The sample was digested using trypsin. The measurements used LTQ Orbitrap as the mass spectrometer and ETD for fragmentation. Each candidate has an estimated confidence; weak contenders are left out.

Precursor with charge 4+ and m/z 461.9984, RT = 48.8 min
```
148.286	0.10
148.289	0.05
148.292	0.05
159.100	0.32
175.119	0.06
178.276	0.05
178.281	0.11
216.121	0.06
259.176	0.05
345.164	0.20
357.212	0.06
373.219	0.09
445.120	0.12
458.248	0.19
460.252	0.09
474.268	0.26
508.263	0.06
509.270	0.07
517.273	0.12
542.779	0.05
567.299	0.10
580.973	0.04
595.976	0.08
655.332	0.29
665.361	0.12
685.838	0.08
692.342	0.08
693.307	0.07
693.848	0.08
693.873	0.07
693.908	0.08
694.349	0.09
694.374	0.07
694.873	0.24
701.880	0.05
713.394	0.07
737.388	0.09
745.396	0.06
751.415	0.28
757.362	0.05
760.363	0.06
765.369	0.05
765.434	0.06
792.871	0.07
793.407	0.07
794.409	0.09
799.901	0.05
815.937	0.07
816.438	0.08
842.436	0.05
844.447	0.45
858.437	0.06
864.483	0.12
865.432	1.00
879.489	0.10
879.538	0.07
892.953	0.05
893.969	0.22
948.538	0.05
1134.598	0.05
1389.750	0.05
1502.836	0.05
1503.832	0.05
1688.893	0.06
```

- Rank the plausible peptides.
  LQNSGVPEGHPVRLEGR
Estimated probability: 99%

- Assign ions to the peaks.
  175.119 → y1
159.100 → z1
216.121 → z2
345.164 → z3
458.248 → z4
357.212 → z6^2+
474.268 → z8^2+
665.361 → z12^2+
693.873 → z13^2+
737.388 → z14^2+
794.409 → z15^2+
858.437 → z16^2+
259.176 → c2
373.219 → c3
460.252 → c4
517.273 → c5
713.394 → c7
842.436 → c8
694.873 → c13^2+
751.415 → c14^2+
815.937 → c15^2+
844.447 → c16^2+
948.538 → z8+H
1134.598 → z10+H
694.374 → z13^2+ isotope
816.438 → c15^2+ isotope

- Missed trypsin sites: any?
  1; cleavage was missed after R13.

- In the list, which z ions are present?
  z1, z2, z3, z4, z6, z8, z12, z13, z14, z15 and z16.

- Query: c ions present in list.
  c2, c3, c4, c5, c7, c8, c13, c14, c15 and c16.

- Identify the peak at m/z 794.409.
  The ion observed at m/z 794.409 is z15^2+. It represents the last 15 residues (NSGVPEGHPVRLEGR), charge 2+.